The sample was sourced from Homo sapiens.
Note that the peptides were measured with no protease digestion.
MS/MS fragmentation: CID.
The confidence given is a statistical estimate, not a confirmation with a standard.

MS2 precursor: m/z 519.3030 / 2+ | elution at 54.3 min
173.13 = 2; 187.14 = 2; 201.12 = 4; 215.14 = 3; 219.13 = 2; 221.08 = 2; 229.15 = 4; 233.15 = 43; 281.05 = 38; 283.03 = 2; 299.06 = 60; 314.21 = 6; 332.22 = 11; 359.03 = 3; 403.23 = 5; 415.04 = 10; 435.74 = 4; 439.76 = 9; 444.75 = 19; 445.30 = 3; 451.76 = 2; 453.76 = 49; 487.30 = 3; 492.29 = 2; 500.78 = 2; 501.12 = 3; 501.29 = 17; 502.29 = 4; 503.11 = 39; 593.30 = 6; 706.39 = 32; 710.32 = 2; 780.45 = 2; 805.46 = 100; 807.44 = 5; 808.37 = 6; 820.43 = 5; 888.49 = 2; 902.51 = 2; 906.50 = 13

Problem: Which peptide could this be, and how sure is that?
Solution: TRYTALVTL
P(correct): 0.99
Other candidates: nothing close

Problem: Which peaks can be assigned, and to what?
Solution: 173.13 = int(VT-CO), 201.12 = int(VT), 215.14 = y2-H2O, 233.15 = y2, 314.21 = y3-H2O, 332.22 = y3, 403.23 = b7^2+, 444.75 = b8-H2O^2+, 445.30 = y4, 453.76 = b8^2+, 593.30 = b5, 706.39 = b6, 780.45 = y7, 805.46 = b7, 888.49 = b8-H2O, 906.50 = b8

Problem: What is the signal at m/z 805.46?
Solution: The signal at m/z 805.46 corresponds to b7, namely the first 7 residues (TRYTALV), charge 1+.